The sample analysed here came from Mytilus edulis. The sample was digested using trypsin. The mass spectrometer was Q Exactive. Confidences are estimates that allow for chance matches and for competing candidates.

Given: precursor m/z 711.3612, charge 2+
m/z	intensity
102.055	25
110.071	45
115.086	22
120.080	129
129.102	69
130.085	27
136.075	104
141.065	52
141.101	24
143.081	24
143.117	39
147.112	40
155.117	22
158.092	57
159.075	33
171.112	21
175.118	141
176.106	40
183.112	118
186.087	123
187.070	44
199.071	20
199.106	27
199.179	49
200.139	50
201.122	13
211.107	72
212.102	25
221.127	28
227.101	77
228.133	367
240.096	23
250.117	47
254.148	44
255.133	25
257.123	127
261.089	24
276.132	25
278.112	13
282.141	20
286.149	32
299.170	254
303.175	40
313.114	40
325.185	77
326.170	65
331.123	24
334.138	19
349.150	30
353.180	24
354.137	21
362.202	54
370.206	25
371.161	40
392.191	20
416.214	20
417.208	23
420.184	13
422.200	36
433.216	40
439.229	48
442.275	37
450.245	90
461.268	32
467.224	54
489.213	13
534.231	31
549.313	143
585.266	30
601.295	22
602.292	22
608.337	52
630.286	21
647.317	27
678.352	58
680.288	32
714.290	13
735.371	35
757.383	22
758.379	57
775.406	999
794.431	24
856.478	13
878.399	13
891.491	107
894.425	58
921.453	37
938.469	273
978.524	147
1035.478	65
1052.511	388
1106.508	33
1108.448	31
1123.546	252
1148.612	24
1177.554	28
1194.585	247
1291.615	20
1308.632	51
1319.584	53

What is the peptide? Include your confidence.
1) INAANYPEVFQR, near certain, 99%

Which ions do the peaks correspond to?
y6 775.406
y8 1052.511
b2 228.133
y7 938.469
b3 299.170
y9 1123.546
y10 1194.585
y4 549.313
y1 175.118
F immonium 120.080
internal-NAA 257.123
internal-NA 186.087
Y immonium 136.075
y3 450.245
internal-PE 227.101
b2-17 211.107
y8-17 1035.478
internal-PEV 326.170
y5 678.352
y6-17 758.379
y1-17 158.092
b5-17 467.224
y11 1308.632
a2 200.139
internal-NY-28 250.117
y2 303.175
y3-17 433.216
y2-17 286.149
internal-ANY 349.150
y10-17 1177.554
internal-PE-28 199.106
b6 647.317
E immonium 102.055
b4 370.206
internal-FQ 276.132
internal-AA 143.081
b4-17 353.180
internal-PEVFQ 601.295
internal-AA-28 115.086
b6-17 630.286
b3-17 282.141
internal-NY 278.112
internal-AANY 420.184